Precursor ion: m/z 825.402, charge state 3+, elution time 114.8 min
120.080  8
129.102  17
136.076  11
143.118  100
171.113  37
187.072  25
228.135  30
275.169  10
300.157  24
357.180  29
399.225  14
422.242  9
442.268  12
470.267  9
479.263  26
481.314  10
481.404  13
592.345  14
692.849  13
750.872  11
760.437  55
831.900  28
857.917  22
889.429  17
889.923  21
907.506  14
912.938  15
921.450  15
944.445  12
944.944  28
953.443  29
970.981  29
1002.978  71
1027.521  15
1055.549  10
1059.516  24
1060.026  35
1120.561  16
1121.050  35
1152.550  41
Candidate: AVGEIVQDYDSDKM(ox)FPALGFGAK - 0.99
Calculated monoisotopic mass: 2473.1835 Da | Share of listed intensity explained: 78% | Bonds covered: 13 of 22 | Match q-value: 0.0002 | Protein match: Copine-8 (CPNE8, Q86YQ8) | Residues whose order the peaks leave open: A1-V2, Q7-D8, Y9-D10, S11-M14, P16-A17, G21-K23
Identified fragments:
120.08,Imm-F
129.10,y1-H2O
136.08,Imm-Y
143.12,a2
171.11,b2
187.07,GE internal
228.14,b3
275.17,y3
300.16,GEI internal
357.18,b4
399.23,VGEI internal
422.24,y4
442.27,a5
470.27,b5
479.26,y5
592.35,y6
692.85,y13++
760.44,y8
831.90,y15++
907.51,y9
944.45,y17-H2O++
953.44,y17++
970.98,y18-CH4SO++
1002.98,y18++
1027.52,y19-CH4SO++
1059.52,y19++
1060.03,y19++ isotope
1152.55,y21++

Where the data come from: Sample species: Homo sapiens. Sample details: material: immortalized podocytes, streptavidin pulldown; treatment: BioID bait Rac1; genotype: nucleotide-free mutant. Proteolytic enzyme: trypsin. Tandem mass spectra were obtained on Orbitrap Fusion.